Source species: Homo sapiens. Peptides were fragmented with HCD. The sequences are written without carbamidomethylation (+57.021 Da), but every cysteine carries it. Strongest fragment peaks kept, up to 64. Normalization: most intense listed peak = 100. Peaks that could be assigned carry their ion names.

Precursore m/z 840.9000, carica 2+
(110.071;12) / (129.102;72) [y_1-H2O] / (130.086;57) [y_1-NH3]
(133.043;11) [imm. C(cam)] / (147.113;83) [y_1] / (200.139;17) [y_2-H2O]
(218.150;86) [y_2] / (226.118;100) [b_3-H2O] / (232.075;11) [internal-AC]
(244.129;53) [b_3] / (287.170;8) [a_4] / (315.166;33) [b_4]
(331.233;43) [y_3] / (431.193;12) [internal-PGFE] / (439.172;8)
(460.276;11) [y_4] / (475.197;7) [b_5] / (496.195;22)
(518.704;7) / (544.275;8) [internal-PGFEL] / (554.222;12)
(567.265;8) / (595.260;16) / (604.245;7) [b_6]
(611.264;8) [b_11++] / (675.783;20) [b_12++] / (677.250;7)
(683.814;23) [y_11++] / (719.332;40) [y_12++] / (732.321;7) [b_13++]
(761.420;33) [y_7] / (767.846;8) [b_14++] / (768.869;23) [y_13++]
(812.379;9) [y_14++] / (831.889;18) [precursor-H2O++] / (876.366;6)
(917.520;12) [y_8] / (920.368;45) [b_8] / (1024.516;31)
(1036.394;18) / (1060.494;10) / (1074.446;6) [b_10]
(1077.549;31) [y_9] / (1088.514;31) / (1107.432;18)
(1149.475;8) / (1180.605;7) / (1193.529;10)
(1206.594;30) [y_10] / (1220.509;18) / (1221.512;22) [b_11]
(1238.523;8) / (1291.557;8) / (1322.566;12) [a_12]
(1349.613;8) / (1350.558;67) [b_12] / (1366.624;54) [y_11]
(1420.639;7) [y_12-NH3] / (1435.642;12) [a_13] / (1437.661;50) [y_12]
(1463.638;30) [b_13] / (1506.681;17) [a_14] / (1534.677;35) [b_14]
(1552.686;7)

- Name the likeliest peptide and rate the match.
  GSVACECRPGFELAK (prob. 90%)